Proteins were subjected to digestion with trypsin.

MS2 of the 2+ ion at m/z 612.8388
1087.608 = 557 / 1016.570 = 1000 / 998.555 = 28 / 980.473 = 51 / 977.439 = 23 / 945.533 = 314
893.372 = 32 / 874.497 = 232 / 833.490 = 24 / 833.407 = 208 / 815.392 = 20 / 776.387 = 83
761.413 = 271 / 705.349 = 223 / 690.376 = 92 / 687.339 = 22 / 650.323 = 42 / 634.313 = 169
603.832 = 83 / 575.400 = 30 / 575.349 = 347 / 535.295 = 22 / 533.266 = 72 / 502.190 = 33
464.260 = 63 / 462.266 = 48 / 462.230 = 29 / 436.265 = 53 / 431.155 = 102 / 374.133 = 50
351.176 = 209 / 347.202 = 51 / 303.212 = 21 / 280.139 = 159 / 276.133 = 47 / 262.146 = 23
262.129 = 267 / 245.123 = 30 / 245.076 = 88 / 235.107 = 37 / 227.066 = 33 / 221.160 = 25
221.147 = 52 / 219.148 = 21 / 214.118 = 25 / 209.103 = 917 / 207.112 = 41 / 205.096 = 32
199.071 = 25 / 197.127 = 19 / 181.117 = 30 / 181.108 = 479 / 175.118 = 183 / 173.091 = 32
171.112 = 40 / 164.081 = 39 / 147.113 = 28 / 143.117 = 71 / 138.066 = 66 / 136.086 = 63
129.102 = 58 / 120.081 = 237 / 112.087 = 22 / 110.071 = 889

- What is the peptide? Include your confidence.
  HAAAIADITVSR, probability 99%

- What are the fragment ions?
  y10 1016.570
b2 209.103
immonium H 110.071
y11 1087.608
a2 181.108
y5 575.349
y9 945.533
y7 761.413
b3-H2O 262.129
y8 874.497
b4 351.176
y1 175.118
b3 280.139
y6 690.376
prec-H2O²⁺ 603.832
b5 464.260
a5 436.265
y4 462.266
b7 650.323
y2-NH3 245.123
y10-H2O 998.555
int(AAA) 214.118
immonium R-NH3 112.087
b6 535.295

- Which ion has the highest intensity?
  The annotation at m/z 1016.570 is y10, which stands for the last 10 residues (AAIADITVSR), charge 1+.